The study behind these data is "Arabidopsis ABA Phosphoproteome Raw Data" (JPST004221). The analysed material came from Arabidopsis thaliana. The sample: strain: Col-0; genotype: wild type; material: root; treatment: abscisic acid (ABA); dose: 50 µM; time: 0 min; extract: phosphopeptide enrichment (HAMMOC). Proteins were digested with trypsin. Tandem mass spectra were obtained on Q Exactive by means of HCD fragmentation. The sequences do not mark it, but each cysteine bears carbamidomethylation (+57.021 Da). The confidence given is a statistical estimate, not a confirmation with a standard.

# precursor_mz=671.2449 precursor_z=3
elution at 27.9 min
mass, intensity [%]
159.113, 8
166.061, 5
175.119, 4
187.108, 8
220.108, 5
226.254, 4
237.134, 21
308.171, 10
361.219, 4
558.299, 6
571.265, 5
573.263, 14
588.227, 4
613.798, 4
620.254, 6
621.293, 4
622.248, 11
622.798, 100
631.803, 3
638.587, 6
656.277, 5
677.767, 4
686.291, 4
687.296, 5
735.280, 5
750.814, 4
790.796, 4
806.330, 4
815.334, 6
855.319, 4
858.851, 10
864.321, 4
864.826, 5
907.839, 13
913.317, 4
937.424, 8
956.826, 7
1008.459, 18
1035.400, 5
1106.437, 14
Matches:
- VSEEDDGS(+79.97)ES(+79.97)EEERVR [90%]
Modified residues: phosphorylation on S8 and phosphorylation on S10 | Calculated mass: 2010.7093 Da | Matched intensity: 20%
Fragment ions:
a2: 159.113
y1: 175.119
b2: 187.108
y10-H3PO4++: 620.254
precursor-H3PO4+++: 638.587
y11-H3PO4++: 677.767
y12-H3PO4++: 735.280
y14-H3PO4++: 864.321
y14-H3PO4++ M+1: 864.826
y15-H3PO4++: 907.839
y14++: 913.317
y15++: 956.826